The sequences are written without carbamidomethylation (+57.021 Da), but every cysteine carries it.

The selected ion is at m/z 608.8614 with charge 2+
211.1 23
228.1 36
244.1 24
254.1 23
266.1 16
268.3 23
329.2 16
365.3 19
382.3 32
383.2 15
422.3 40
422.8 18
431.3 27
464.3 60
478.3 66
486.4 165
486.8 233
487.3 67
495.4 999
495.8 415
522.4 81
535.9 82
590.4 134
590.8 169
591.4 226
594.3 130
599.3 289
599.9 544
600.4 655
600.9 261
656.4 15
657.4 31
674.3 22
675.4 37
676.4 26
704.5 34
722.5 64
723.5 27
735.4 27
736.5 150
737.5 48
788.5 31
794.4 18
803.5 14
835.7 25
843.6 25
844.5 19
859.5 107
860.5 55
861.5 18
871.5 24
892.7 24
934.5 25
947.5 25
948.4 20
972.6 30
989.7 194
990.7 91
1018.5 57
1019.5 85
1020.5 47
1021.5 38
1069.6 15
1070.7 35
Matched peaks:
495.4,y4
736.5,y6
835.7,y7
892.7,y8
989.7,y9
228.1,b2
382.3,b4
722.5,b7
1070.7,b10
535.9,b10^2
478.3,y4-NH3
590.4,y5-H2O
972.6,y9-NH3
211.1,b2-NH3
365.3,b4-NH3
464.3,b5-NH3
704.5,b7-H2O
591.4,b6-H2O or y5-NH3
599.9,precursor-H2O^2
723.5,b7 isotope
737.5,y6 isotope
990.7,y9 isotope
Call: LNPGVKLPNHK
Certainty: 0.99
Alternatives: -
Monoisotopic mass: 1215.7088 Da
Share of listed intensity explained: 46%
Backbone bonds with an ion: 6 of 10
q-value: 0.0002
From protein: Phosphate-binding protein PstS (BAE27_10160, A0A1E7YL86)
Protein's organism: Acidithiobacillus caldus
Precursor neutral mass: 1215.708 Da

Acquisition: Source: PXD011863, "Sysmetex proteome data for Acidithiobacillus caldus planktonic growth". The sample was sourced from Acidithiobacillus caldus. Experimental condition: material: planktonic cells. Proteins were cut into peptides with trypsin. The data come from LTQ Orbitrap Elite. Low-resolution MS/MS; allow 0.5 m/z on fragment masses.